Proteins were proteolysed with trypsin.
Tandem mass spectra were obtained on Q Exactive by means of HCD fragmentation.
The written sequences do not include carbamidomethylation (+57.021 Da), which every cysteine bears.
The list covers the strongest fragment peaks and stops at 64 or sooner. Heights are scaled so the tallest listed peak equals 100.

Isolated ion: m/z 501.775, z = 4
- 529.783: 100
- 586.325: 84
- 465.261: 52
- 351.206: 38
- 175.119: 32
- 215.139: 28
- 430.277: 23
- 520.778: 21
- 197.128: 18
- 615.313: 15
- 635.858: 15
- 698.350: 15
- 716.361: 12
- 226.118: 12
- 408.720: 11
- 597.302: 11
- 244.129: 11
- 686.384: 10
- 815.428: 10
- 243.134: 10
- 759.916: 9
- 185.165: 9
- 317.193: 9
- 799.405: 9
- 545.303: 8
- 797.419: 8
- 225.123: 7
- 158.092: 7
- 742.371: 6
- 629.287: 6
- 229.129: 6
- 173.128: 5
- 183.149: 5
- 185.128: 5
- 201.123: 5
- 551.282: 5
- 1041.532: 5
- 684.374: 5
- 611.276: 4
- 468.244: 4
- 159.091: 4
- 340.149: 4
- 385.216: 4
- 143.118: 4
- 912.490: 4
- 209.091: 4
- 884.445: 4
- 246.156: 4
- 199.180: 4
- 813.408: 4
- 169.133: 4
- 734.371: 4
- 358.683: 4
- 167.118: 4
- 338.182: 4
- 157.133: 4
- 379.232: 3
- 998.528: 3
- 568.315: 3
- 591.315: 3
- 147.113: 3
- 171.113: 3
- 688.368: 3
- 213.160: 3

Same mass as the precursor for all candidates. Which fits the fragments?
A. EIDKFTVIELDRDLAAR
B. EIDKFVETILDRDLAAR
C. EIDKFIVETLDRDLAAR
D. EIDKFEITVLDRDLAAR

Option: A; peptide: EIDKFTVIELDRDLAAR. The counts of b and y ions that match are 15 for A, 11 for B, 11 for C and 11 for D.

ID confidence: 99%
Ions assigned: internal-LA-CO 157.133, y1-NH3 158.092, internal-TV-CO 173.128, y1 175.119, internal-LA 185.128, internal-VI-CO 185.165, internal-TV 201.123, internal-VI 213.160, a2 215.139, b2-H2O 225.123, y2-NH3 229.129, b2 243.134, internal-DK 244.129, y2 246.156, y3 317.193, b3-H2O 340.149, y6++ 351.206, b6-H2O++ 358.683, y7++ 408.720, y4 430.277, y8++ 465.261, b4-H2O 468.244, y9-H2O++ 520.778, y9++ 529.783, y5 545.303, y10++ 586.325, b5-H2O 615.313, y11++ 635.858, y6-NH3 684.374, y12++ 686.384, b6-H2O 716.361, b6 734.371, y13++ 759.916, y7-NH3 799.405, b7-H2O 815.428, y8-NH3 912.490, y9-NH3 1041.532